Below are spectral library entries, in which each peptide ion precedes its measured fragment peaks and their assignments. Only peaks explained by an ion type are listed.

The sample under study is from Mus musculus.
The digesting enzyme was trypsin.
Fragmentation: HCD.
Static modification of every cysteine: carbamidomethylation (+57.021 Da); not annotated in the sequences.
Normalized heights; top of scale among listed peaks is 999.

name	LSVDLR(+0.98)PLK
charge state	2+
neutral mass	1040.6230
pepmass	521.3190
357.25/999 y3 | 173.13/641 a2
201.12/488 b2 | 147.11/226 y1
742.44/179 y6 | 159.11/170 int. SV-CO
302.13/165 int. SVD | 129.10/152 y1-H2O
282.18/133 b3-H2O | 627.42/126 y5
928.55/123 y8 | 725.42/119 y6-NH3
841.51/118 y7 | 183.15/106 int. PL-CO
415.22/103 b4 | 824.49/101 y7-NH3
911.52/97 y8-NH3 | 183.11/96 b2-H2O
130.09/94 y1-NH3 | 211.14/92 int. PL
187.11/87 int. SV | 229.12/83 int. DL
339.24/60 y3-H2O | 328.19/58 int. VDL
215.10/53 int. VD | 260.20/49 y2
Posterior probability: 0.90